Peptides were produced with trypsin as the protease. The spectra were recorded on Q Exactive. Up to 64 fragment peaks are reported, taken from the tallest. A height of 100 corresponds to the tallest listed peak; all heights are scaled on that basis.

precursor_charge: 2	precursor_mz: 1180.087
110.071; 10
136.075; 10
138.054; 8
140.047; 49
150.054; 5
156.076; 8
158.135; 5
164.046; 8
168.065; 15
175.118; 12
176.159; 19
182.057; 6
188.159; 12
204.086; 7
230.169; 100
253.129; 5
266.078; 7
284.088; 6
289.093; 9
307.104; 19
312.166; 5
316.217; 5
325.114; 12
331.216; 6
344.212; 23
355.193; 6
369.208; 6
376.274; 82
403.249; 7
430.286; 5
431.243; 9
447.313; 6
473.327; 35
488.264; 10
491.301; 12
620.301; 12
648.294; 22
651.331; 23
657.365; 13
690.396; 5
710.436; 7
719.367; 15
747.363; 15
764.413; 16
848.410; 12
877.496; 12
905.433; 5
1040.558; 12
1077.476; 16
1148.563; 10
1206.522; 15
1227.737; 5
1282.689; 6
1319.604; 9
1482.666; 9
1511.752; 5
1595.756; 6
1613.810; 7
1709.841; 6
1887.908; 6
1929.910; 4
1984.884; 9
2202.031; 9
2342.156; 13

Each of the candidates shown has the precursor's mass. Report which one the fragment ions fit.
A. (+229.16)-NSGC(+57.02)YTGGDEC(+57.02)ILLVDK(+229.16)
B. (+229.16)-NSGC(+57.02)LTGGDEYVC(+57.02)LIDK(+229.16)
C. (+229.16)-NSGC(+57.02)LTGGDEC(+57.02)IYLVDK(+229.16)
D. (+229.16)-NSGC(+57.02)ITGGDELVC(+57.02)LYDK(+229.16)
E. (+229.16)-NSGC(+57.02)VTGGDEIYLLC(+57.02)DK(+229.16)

(+229.16)-NSGC(+57.02)VTGGDEIYLLC(+57.02)DK(+229.16), option E. b and y ions matched: 6 for A, 8 for B, 6 for C, 6 for D and 20 for E.

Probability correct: 99%
Assignments: 136.08 [imm. Y]; 230.17 [whole tag]; 316.22 [a1]; 344.21 [b1]; 376.27 [y1]; 403.25 [a2]; 431.24 [b2]; 488.26 [b3]; 491.30 [y2]; 620.30 [a4]; 648.29 [b4]; 651.33 [y3]; 719.37 [a5]; 747.36 [b5]; 764.41 [y4]; 848.41 [b6]; 877.50 [y5]; 905.43 [b7]; 1040.56 [y6]; 1077.48 [b9]; 1206.52 [b10]; 1282.69 [y8]; 1319.60 [b11]; 1482.67 [b12]; 1511.75 [y11]; 1595.76 [b13]